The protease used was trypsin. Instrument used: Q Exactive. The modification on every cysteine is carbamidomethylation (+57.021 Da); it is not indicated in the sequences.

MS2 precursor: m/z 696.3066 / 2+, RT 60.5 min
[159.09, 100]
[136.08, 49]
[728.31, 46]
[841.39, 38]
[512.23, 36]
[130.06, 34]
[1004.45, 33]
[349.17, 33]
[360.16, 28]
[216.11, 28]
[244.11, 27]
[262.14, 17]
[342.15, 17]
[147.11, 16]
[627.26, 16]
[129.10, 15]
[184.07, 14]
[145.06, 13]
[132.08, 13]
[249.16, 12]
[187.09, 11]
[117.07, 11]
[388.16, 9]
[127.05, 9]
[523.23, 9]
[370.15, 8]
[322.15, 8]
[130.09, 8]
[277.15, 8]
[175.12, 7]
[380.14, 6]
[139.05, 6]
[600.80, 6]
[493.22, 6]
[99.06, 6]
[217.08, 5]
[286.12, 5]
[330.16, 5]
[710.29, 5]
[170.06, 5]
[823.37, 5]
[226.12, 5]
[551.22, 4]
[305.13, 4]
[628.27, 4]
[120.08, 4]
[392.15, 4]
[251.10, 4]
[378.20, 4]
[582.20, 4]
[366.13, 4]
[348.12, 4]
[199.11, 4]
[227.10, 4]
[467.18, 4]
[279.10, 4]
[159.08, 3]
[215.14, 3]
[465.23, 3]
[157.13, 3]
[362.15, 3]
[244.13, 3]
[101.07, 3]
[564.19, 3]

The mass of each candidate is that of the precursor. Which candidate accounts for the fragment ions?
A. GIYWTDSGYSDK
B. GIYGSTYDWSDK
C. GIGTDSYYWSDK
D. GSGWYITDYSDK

Pick D, GSGWYITDYSDK.

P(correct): 0.99
Ion assignments:
ion	m/z
y1	147.11
y2	262.14
y3	349.17
y4	512.23
y5	627.26
y6	728.31
y7	841.39
y8	1004.45
b2	145.06
b4	388.16
b5	551.22
y1-H2O	129.10
y1-NH3	130.09
y2-H2O	244.13
y6-H2O	710.29
b2-H2O	127.05
b3-H2O	184.07
b4-H2O	370.15
a2	117.07
a4	360.16
a5	523.23
internal-IT	215.14
internal-GW-CO	216.11
internal-TD	217.08
internal-GW	244.11
internal-YI-CO	249.16
internal-YS	251.10
internal-YI	277.15
internal-DY	279.10
internal-ITD	330.16
internal-DYS-H2O	348.12
internal-DYS	366.13
internal-YIT	378.20
internal-TDY	380.14
internal-TDYS	467.18
internal-YITD	493.22
immonium Y	136.08
immonium W	159.09